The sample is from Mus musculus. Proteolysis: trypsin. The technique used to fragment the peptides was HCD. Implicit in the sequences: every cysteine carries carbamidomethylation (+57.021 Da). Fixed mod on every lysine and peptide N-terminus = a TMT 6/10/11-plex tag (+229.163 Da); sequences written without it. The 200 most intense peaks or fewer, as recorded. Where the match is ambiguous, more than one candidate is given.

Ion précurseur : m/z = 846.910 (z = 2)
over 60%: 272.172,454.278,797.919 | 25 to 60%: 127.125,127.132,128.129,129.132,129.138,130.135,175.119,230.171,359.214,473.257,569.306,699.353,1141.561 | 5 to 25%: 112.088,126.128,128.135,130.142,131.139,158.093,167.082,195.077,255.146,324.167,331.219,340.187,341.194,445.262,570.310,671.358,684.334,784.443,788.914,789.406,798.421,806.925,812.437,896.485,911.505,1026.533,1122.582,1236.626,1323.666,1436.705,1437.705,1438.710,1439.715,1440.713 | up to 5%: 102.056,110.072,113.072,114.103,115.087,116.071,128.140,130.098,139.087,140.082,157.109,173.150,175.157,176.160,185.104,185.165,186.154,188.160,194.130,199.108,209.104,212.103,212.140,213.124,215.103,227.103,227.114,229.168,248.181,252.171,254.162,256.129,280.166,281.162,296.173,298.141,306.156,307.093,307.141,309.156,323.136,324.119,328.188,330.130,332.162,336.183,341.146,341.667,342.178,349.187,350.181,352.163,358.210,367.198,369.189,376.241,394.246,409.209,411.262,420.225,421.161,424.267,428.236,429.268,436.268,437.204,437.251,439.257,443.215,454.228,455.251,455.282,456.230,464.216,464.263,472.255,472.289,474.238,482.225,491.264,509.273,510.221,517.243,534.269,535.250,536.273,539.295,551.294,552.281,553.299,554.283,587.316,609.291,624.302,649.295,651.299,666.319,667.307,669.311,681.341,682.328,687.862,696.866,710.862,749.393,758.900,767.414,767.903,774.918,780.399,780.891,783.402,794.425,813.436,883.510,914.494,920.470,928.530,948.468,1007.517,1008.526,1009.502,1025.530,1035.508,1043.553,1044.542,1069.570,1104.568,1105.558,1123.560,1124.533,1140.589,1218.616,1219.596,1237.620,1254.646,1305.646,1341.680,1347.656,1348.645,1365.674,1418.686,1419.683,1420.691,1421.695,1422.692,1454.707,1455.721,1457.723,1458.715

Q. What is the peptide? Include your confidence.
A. ENPELVDDLS[+79.9663]PR [secure]

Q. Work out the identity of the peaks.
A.
175.119  y1 +R
272.172  y2 +P
359.214  b1 +E
473.257  b2 +N
699.353  b4 +PE
812.437  b5 +L
911.505  b6 +V
1026.533  b7 +D
1141.561  b8 +D
1254.646  b9 +L
157.109  y1-H2O
158.093  y1-NH3
254.162  y2-H2O
255.146  y2-NH3
341.194  y3-H3PO4
421.161  y3-H2O
454.278  y4-H3PO4
569.306  y5-H3PO4
684.334  y6-H3PO4
783.402  y7-H3PO4
896.485  y8-H3PO4
1025.530  y9-H3PO4
1122.582  y10-H3PO4
455.251  b2-H2O
456.230  b2-NH3
681.341  b4-H2O
682.328  b4-NH3
794.425  b5-H2O
1009.502  b7-NH3
1124.533  b8-NH3
1236.626  b9-H2O
1323.666  b10-H3PO4
331.219  a1
445.262  a2
671.358  a4
784.443  a5
883.510  a6
797.919  prec-H3PO4^2
199.108  PE-CO internal
212.103  NP internal
215.103  VD internal
227.103  PE internal
323.136  NPE-H2O internal
328.188  LVD internal
330.130  VDD internal
340.187  PEL internal
341.146  NPE internal
439.257  PELV internal
443.215  LVDD internal
454.228  NPEL internal
554.283  PELVD internal
669.311  PELVDD internal
102.056  immonium E
112.088  immonium R-NH3
230.171  whole tag
126.128  reporter ion
127.125  reporter ion
127.132  reporter ion
128.129  reporter ion
128.135  reporter ion
128.140  reporter ion
129.132  reporter ion
129.138  reporter ion
130.135  reporter ion
130.142  reporter ion
131.139  reporter ion
455.282  y4-H3PO4 isotope
570.310  y5-H3PO4 isotope
798.421  prec-H3PO4^2 isotope
813.436  b5 isotope
1237.620  b9-H2O isotope

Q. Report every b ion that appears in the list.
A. b1, b2, b4, b5, b6, b7, b8 and b9.

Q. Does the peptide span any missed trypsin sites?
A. The peptide contains none.

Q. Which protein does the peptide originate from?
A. Protein piccolo (Pclo, Q9QYX7), residues 1430 to 1441.

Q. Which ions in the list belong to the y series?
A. y1 and y2.